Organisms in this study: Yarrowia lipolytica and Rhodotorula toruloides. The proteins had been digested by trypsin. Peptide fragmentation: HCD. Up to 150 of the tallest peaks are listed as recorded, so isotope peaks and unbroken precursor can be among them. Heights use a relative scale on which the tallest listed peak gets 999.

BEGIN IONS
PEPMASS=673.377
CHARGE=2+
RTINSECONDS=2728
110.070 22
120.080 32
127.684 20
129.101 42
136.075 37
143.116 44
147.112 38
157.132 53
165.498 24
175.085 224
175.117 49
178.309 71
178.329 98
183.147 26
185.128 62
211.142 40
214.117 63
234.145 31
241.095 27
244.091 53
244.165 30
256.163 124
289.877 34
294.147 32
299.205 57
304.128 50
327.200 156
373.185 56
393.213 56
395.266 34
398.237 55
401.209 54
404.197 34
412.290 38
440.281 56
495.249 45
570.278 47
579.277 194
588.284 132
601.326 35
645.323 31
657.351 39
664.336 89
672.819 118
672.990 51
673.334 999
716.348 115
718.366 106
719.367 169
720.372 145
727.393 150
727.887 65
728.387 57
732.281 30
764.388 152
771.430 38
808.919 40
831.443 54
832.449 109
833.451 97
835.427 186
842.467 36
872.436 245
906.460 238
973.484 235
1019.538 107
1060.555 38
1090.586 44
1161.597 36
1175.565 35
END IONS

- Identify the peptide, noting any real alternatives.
  LAAALAAGNTVVM[Oxidation]K (confidence 99%)

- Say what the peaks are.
  129.101 y1-H2O | 147.112 y1 | 157.132 a2 | 185.128 b2 | 214.117 internal-AAA | 256.163 b3 | 294.147 y2 | 299.205 a4 | 327.200 b4 | 393.213 y3 | 412.290 a5 | 440.281 b5 | 764.388 y7 | 771.430 y8-CH4SO | 835.427 y8 | 842.467 y9-CH4SO | 906.460 y9 | 1019.538 y10 | 1090.586 y11

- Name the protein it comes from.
  Succinate-semialdehyde dehydrogenase (RHTO0S_04e07118g, A0A061AY13, Rhodotorula toruloides), residues 221 to 234; the same sequence is also encoded elsewhere (other genes: 3).